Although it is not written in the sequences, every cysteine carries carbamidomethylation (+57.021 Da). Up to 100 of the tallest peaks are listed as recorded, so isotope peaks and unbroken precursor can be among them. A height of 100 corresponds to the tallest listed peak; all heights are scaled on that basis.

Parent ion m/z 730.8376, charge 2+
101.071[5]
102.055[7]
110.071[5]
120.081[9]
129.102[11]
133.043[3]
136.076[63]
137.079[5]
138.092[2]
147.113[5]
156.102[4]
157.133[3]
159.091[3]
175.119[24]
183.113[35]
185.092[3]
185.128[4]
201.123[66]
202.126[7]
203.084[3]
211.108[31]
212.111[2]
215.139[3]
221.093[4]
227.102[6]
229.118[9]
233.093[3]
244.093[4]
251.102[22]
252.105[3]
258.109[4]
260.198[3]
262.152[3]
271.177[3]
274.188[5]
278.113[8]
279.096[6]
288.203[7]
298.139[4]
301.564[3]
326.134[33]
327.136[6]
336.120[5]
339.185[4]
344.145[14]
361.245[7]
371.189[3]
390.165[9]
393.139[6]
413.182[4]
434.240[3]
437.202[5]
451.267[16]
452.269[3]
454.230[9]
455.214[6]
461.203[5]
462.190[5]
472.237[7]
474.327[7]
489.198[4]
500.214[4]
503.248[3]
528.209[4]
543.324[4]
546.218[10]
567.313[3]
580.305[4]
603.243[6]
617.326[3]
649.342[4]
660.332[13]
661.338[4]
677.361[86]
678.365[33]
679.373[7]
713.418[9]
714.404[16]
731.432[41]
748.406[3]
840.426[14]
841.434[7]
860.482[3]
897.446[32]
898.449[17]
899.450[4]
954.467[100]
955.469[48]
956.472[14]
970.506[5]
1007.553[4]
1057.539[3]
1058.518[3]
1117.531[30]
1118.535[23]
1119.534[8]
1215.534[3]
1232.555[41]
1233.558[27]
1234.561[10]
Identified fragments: 175.12: y1 +R, 288.20: y2 +L, 451.27: y3 +Y, 580.31: y4 +E, 677.36: y5 +P, 840.43: y6 +Y, 897.45: y7 +G, 954.47: y8 +G, 1117.53: y9 +Y, 1232.56: y10 +D, 229.12: b2 +EV, 344.15: b3 +D, 271.18: y2-NH3, 434.24: y3-NH3, 660.33: y5-NH3, 1215.53: y10-NH3, 211.11: b2-H2O, 326.13: b3-H2O, 489.20: b4-H2O, 546.22: b5-H2O, 603.24: b6-H2O, 102.06: a1, 201.12: a2, 221.09: YG internal, 227.10: PE internal, 251.10: DY-CO internal, 278.11: YGG internal, 279.10: DY internal, 336.12: DYG internal, 390.17: YPE internal, 393.14: DYGG internal, 503.25: PEYL internal, 136.08: imm(Y), 137.08: imm(Y) iso1, 202.13: a2 iso1, 212.11: b2-H2O iso1, 252.11: DY-CO internal iso1, 327.14: b3-H2O iso1, 452.27: y3 iso1, 661.34: y5-NH3 iso1, 678.37: y5 iso1, 679.37: y5 iso2, 841.43: y6 iso1, 898.45: y7 iso1, 899.45: y7 iso2, 955.47: y8 iso1, 956.47: y8 iso2, 1118.54: y9 iso1, 1119.53: y9 iso2, 1233.56: y10 iso1, 1234.56: y10 iso2
Putative peptide: EVDYGGYPEYLR
Posterior probability: 99%
PTMs: none
Elemental formula: C67H93N15O22
Calculated monoisotopic mass: 1459.6620 Da
Error: -0.9 ppm
Cleavages seen: 10 of 11
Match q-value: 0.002
Observed mass: 1459.661 Da
Termini: one end was not made by the enzyme

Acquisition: Sampled organism(s): Dreissena rostriformis bugensis. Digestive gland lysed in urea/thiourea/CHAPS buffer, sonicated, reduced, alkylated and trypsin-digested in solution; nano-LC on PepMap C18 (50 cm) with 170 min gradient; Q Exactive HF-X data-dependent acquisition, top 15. The sample: material: digestive gland. The sample was digested using trypsin. The peptides were measured on Q Exactive HF-X.